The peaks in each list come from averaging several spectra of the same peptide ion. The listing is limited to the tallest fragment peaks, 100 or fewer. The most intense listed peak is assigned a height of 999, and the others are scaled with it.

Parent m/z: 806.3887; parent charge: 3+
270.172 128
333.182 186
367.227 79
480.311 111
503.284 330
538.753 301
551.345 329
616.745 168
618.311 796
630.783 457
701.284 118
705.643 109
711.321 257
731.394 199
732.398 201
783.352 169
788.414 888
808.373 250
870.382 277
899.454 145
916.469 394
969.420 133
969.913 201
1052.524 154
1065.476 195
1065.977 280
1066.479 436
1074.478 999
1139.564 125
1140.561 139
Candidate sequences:
#1 GLVPLAGSNNESW(+15.99)C(+57.02)QGLDGLASR (99%)
Molecular formula: C101H161N31O36S; Calculated monoisotopic mass: 2416.1441 Da; Share of listed intensity explained: 82%; Order not shown by the fragments: G1-V3, G7-E11, G19-L20, A21-R23
Peak identities: 333.182 is y3; 503.284 is y5; 618.311 is y6; 731.394 is y7; 788.414 is y8; 916.469 is y9; 538.753 is y10++; 969.420 is y18++; 1074.478 is y20++; 270.172 is b3; 367.227 is b4; 480.311 is b5; 551.345 is b6; 1052.524 is b11; 1139.564 is b12; 899.454 is y9-NH3; 630.783 is y11-H2O++; 1065.476 is y20-H2O++; 1065.977 is y20-NH3++; 969.913 is y18++ iso1; 1066.479 is y20-NH3++ iso1; 1140.561 is b12 iso1

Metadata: Sample species: Zea mays. Fragmentation | CID.